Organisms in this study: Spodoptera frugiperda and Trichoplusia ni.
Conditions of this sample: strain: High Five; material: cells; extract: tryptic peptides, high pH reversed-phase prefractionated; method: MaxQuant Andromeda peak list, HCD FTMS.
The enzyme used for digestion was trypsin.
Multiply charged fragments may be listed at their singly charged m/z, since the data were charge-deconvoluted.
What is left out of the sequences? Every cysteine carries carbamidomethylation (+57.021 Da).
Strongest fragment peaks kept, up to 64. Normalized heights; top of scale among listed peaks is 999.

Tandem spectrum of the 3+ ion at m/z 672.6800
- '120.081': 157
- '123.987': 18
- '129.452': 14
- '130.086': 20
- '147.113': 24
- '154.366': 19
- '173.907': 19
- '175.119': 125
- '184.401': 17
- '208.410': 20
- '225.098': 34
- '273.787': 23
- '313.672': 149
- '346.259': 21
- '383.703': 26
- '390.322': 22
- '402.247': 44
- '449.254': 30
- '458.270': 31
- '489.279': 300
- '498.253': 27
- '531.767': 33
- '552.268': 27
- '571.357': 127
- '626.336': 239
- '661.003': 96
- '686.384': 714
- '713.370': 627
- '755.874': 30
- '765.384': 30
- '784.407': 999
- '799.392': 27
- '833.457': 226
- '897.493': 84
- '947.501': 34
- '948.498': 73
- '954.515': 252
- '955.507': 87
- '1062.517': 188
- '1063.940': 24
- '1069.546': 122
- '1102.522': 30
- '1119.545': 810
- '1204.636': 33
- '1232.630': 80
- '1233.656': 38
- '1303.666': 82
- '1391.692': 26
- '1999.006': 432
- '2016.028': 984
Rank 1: RVTTLDFNDGLASHSVQR
How sure: confident, 99%
Mods: none
Chemical formula: C85H138N28O29
Mass error: -0.1 ppm
Share of listed intensity explained: 86%
Backbone bonds with an ion: 13 of 17
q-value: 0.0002
Taxon: Trichoplusia ni
Observed mass: 2015.018 Da
Residues the ladder does not order: R1-T4, V16-Q17
Peaks accounted for:
mz,ion
175.119,y1
402.247,y3
489.279,y4
626.336,y5
313.672,y5^2
713.370,y6
784.407,y7
897.493,y8
449.254,y8^2
954.515,y9
1069.546,y10
458.270,b4
571.357,b5
686.384,b6
833.457,b7
947.501,b8
1062.517,b9
531.767,b9^2
1119.545,b10
1232.630,b11
1303.666,b12
383.703,y7-H2O^2
1102.522,b10-NH3
755.874,b14-NH3^2
799.392,b15-NH3^2
1204.636,a11
2016.028,precursor
225.098,internal SH
120.081,imm F